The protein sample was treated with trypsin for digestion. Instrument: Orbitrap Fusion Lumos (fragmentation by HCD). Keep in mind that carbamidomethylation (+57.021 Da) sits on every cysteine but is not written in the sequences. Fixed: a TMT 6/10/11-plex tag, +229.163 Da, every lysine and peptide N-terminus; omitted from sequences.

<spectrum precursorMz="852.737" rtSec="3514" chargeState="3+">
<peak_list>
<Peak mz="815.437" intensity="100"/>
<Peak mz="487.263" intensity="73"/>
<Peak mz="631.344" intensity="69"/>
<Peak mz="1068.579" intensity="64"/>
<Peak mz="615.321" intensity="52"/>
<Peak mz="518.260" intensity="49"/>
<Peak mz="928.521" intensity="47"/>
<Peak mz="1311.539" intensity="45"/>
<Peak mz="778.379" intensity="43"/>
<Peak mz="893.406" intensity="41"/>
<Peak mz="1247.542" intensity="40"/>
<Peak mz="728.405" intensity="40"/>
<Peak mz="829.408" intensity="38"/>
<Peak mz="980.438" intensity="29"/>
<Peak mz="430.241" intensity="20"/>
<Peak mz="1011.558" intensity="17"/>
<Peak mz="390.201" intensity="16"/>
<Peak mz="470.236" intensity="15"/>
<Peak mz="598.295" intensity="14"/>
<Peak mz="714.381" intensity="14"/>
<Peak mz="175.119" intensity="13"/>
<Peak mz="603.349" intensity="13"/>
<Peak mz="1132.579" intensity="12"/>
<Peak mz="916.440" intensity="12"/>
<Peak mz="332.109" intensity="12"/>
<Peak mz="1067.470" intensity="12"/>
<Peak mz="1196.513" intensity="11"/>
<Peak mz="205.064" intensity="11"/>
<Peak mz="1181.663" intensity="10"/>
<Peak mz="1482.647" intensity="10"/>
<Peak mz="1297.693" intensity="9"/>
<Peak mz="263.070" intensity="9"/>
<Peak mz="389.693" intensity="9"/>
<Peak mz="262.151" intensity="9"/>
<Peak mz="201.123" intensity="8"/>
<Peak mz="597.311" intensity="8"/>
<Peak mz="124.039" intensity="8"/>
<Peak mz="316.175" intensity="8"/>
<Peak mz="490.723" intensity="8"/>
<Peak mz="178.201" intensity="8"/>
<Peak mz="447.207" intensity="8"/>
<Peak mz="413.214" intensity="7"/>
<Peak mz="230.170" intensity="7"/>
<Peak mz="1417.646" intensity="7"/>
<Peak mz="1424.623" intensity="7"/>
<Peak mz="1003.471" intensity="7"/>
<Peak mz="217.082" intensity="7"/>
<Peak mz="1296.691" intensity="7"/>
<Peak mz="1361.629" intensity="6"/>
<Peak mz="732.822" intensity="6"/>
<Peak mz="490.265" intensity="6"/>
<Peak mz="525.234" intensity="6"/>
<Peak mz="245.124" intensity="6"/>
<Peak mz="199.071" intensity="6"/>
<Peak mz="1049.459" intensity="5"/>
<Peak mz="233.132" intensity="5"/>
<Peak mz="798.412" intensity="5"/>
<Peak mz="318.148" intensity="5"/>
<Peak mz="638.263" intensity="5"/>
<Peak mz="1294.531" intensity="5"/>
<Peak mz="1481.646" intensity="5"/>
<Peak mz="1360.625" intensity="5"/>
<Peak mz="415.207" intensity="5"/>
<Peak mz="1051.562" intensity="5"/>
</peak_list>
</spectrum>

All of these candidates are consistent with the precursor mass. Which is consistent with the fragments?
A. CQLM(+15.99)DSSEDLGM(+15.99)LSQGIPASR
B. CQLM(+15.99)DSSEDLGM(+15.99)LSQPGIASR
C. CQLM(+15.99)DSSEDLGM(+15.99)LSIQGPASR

CQLM(+15.99)DSSEDLGM(+15.99)LSIQGPASR (C). Matching the b and y ions to the spectrum gives 18 for A, 17 for B and 20 for C.

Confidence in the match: firm
Peak assignments:
mz,ion
815.437,y8
487.263,y5
631.344,b3
1068.579,y11-CH4SO
615.321,y6
518.260,b2
928.521,y9
1311.539,b9
778.379,b4
893.406,b5
1247.542,b9-CH4SO
728.405,y7
829.408,b5-CH4SO
980.438,b6
430.241,y4
1011.558,y10-CH4SO
390.201,b1
470.236,y5-NH3
598.295,y6-NH3
714.381,b4-CH4SO
175.119,y1
603.349,a3
1132.579,y11
916.440,b6-CH4SO
332.109,internal SED
1067.470,b7
1196.513,b8
205.064,internal GM(+15.99)
1181.663,y12-CH4SO
1297.693,y13-CH4SO+i
263.070,internal M(+15.99)D
262.151,y2
201.123,internal LS
597.311,y6-H2O
413.214,y4-NH3
230.170,intact tag
1417.646,b11-CH4SO
1424.623,b10
1003.471,b7-CH4SO
217.082,internal SE
1296.691,y13-CH4SO
1361.629,b10-CH4SO+i
490.265,a2
245.124,y2-NH3
199.071,internal SE-H2O
1049.459,b7-H2O
798.412,y8-NH3
318.148,internal LGM(+15.99)
1481.646,b11
1360.625,b10-CH4SO